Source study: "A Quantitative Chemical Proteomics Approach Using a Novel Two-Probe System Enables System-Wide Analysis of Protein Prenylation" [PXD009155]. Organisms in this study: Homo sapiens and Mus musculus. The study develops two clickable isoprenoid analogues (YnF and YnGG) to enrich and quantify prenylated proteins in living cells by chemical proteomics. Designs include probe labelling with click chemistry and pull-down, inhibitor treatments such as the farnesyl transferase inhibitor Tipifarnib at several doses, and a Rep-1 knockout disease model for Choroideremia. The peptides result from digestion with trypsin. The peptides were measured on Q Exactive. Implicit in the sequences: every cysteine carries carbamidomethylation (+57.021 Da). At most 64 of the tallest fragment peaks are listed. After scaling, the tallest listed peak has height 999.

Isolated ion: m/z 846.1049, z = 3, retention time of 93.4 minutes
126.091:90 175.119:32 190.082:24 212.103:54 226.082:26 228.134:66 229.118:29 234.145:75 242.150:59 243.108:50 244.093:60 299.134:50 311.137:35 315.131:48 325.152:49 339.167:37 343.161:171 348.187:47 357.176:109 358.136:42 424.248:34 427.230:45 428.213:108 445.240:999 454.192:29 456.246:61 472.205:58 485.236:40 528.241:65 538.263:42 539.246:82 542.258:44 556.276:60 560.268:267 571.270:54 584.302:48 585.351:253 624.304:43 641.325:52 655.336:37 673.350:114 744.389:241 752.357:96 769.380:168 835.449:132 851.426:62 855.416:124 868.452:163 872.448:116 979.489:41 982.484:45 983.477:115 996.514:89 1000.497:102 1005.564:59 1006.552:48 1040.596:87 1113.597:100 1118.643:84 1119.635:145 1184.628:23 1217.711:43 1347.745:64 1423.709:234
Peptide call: VANQDLQVQLDQALQQALDPNSK
Estimated probability: 99%
Modified residues: none; Calculated monoisotopic mass: 2535.2929 Da; Precursor error: -0.0 ppm; Source protein: Protein Spindly (SPDL1, Q96EA4); Protein positions: 231-253; Species: Homo sapiens; Precursor neutral mass: 2535.293 Da; Order taken from the database: V1-D5, L10-Q12, S22-K23
Identified fragments: 234.145 (y2 +SK) | 348.187 (y3 +N) | 445.240 (y4 +P) | 560.268 (y5 +D) | 673.350 (y6 +L) | 744.389 (y7 +A) | 872.448 (y8 +Q) | 1000.497 (y9 +Q) | 1113.597 (y10 +L) | 1184.628 (y11 +A) | 528.241 (b5) | 641.325 (b6 +L) | 769.380 (b7 +Q) | 868.452 (b8 +V) | 996.514 (b9 +Q) | 1423.709 (b13) | 427.230 (y4-H2O) | 428.213 (y4-NH3) | 542.258 (y5-H2O) | 655.336 (y6-H2O) | 855.416 (y8-NH3) | 983.477 (y9-NH3) | 584.302 (y11-NH3(2+)) | 624.304 (b6-NH3) | 752.357 (b7-NH3) | 851.426 (b8-NH3) | 979.489 (b9-NH3) | 212.103 (internal-PN) | 228.134 (internal-QV) | 229.118 (internal-DL) | 242.150 (internal-LQ) | 243.108 (internal-NQ) | 244.093 (internal-QD) | 299.134 (internal-PNS) | 315.131 (internal-DQA) | 357.176 (internal-QDL) | 358.136 (internal-NQD) | 456.246 (internal-DLQV) | 485.236 (internal-QDLQ)